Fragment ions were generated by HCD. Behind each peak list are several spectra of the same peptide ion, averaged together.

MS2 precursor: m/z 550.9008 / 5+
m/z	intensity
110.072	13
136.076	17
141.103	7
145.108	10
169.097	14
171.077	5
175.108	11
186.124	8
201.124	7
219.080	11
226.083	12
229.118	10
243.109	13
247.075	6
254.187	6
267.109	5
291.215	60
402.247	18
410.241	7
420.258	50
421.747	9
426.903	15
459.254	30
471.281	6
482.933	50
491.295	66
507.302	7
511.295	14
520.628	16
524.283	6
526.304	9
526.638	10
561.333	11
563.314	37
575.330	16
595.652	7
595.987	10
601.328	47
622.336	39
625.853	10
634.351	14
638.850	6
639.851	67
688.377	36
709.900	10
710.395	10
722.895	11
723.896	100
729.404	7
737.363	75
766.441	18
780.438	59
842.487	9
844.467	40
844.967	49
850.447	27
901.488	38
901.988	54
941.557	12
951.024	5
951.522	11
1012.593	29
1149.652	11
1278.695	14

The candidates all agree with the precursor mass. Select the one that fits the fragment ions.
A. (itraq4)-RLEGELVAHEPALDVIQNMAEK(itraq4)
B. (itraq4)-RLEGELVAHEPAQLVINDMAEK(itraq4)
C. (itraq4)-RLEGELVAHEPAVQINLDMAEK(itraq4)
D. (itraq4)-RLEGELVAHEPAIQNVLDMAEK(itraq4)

Candidate D, (itraq4)-RLEGELVAHEPAIQNVLDMAEK(itraq4).

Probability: 99%
Fragment matches: 110.072 [immonium H] | 141.103 [int PA-28] | 145.108 [whole tag] | 169.097 [int PA] | 201.124 [int LD-28] | 219.080 [int DM-28] | 229.118 [int LD] | 243.109 [int QN] | 247.075 [int DM] | 267.109 [int HE] | 291.215 [y1] | 402.247 [y2-18] | 410.241 [int PAIQ] | 420.258 [y2] | 421.747 [b6^2] | 426.903 [b10^3] | 459.254 [b11^3] | 471.281 [b7^2] | 482.933 [b12^3] | 491.295 [y3] | 520.628 [b13^3] | 524.283 [int PAIQN] | 563.314 [b14^3] | 575.330 [b9^2] | 601.328 [b15^3] | 622.336 [y4] | 634.351 [b16^3] | 639.851 [b10^2] | 688.377 [b11^2] | 710.395 [b18^3] | 723.896 [b12^2] | 729.404 [b5] | 737.363 [y5] | 780.438 [b13^2] | 842.487 [b6] | 844.467 [b14^2] | 844.967 [b14^2 13C] | 850.447 [y6] | 901.488 [b15^2] | 901.988 [b15^2 13C] | 941.557 [b7] | 951.024 [b16^2] | 951.522 [b16^2 13C] | 1012.593 [b8] | 1149.652 [b9] | 1278.695 [b10]